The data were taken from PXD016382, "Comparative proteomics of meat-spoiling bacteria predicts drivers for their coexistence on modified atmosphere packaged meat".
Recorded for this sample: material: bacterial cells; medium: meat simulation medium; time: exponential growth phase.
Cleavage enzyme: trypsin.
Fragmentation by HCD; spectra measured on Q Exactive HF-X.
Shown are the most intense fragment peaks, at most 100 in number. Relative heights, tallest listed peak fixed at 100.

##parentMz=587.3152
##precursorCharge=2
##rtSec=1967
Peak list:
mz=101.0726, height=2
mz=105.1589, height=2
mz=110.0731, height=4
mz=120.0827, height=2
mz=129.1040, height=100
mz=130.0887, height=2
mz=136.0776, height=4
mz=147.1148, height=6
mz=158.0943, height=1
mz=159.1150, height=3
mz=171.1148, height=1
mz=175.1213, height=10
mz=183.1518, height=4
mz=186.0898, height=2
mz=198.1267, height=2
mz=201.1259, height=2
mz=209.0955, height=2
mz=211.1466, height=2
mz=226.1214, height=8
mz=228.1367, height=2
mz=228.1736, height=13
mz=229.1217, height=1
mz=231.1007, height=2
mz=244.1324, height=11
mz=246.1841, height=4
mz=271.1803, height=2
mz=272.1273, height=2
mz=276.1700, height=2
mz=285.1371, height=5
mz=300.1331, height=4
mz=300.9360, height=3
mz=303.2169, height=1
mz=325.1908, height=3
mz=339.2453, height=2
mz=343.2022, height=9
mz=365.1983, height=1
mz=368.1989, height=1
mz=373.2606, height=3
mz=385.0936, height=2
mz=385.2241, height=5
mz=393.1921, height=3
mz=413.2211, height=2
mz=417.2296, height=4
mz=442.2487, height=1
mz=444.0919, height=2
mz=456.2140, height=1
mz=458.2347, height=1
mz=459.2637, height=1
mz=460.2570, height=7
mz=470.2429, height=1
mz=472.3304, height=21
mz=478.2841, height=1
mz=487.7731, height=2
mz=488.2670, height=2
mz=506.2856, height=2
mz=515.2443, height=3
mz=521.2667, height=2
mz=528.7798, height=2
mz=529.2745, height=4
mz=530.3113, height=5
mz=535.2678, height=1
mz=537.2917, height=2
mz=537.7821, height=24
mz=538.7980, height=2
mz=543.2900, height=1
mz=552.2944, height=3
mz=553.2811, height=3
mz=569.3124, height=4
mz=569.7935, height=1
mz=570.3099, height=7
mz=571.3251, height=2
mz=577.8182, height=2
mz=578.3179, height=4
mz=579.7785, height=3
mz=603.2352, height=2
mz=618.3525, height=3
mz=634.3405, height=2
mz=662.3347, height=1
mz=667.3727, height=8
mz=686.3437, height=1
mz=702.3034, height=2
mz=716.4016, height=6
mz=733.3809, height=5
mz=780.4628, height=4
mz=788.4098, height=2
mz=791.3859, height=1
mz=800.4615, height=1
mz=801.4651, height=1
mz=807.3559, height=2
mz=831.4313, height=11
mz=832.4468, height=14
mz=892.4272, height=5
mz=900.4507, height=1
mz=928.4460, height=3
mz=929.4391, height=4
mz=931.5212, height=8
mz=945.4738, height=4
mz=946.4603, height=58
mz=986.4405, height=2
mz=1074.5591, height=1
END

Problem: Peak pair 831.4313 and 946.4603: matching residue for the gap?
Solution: Difference 115.0290, in line with asparagine (N) with deamidation (residue mass 115.0269).

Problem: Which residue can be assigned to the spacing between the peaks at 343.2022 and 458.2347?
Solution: A difference of 115.0325 is observed; it matches aspartate (D), residue mass 115.0269.

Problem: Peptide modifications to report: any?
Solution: Yes. Present: deamidation on N3.

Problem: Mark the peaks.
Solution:
- y3 +RVV, 373.2606
- y4 +V, 472.3304
- y6 +ED, 716.4016
- y7 +D, 831.4313
- y8 +N[Deamidated], 946.4603
- y9 +K, 1074.5591
- y9 2+, 537.7821
- b2 +VK, 228.1736
- b3 +N[Deamidated], 343.2022
- b4 +D, 458.2347
- b6 +ED, 702.3034
- b9 2+ +VRV, 528.7798
- y8-H2O, 928.4460
- y8-NH3, 929.4391
- b2-NH3, 211.1466
- b3-H2O, 325.1908
- b5-H2O 2+, 285.1371

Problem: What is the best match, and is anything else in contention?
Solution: VKN[Deamidated]DEDVRVV, probability 99%

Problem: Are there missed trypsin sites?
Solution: 2, C-terminal to K2 and R8.

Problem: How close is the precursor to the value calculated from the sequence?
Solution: The m/z calculates to 587.3091, so the error is +10.3 ppm.

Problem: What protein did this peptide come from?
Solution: Stress response regulator gls24 homolog (C122C_1164, A0ABM9V0B3, Leuconostoc gasicomitatum), residues 164 to 173; the same sequence is also encoded elsewhere (other genes: 1).

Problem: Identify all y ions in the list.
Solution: y3, y4, y6, y7, y8 and y9.